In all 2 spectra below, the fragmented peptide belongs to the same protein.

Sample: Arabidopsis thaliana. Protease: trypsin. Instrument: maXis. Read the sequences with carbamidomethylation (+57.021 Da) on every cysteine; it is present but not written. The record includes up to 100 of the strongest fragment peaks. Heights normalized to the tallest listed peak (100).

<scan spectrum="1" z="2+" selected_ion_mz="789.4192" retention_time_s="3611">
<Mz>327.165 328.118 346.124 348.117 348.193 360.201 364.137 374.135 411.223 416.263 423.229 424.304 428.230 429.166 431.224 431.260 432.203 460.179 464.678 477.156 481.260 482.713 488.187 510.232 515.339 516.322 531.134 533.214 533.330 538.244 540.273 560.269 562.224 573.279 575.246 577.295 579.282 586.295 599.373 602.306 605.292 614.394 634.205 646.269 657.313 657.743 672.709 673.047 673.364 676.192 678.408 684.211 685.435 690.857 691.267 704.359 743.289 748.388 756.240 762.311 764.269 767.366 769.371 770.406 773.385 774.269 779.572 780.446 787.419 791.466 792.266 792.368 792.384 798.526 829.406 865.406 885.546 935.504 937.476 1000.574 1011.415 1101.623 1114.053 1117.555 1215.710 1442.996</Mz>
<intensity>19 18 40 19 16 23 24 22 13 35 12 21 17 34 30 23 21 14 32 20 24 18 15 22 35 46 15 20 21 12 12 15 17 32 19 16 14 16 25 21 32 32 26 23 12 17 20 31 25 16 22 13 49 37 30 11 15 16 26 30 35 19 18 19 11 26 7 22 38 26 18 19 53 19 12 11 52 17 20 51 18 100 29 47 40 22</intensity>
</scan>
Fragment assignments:
416.26	y3+ +LQR
515.34	y4+ +V
614.39	y5+ +V
685.44	y6+ +A
798.53	y7+ +L
885.55	y8+ +S
1000.57	y9+ +D
1101.62	y10+ +T
364.14	b3+ +MTM
346.12	b3-H2O+
762.31	b7-H2O+
Assignment: MTMITDSLAVVLQR (99%)

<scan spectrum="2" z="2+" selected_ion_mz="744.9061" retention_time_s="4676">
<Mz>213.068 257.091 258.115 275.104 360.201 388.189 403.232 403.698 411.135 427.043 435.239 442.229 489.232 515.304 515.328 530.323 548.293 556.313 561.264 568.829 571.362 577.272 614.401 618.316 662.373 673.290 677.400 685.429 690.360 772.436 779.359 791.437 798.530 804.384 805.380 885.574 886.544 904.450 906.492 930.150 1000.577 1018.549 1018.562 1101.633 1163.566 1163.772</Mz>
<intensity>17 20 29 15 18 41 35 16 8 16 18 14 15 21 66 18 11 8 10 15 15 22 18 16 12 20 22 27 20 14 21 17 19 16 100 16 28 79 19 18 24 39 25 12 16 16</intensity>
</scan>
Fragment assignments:
515.33	y4+
614.40	y5+ +V
685.43	y6+ +A
798.53	y7+ +L
1000.58	y9+ +DS
1101.63	y10+ +T
275.10	b2+ +[+42.0106]-TM
388.19	b3+ +I
489.23	b4+ +T
804.38	b7+ +DSL
257.09	b2-H2O+
673.29	b6-H2O+
360.20	a3+
Assignment: [+42.0106]-TMITDSLAVVLQR (99%)

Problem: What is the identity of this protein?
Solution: Beta-galactosidase (lacZ, P00722, Escherichia coli).

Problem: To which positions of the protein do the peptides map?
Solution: MTMITDSLAVVLQR (1-14), TMITDSLAVVLQR (2-14).

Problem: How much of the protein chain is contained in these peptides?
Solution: 14 of 1024 amino acid residues (1%).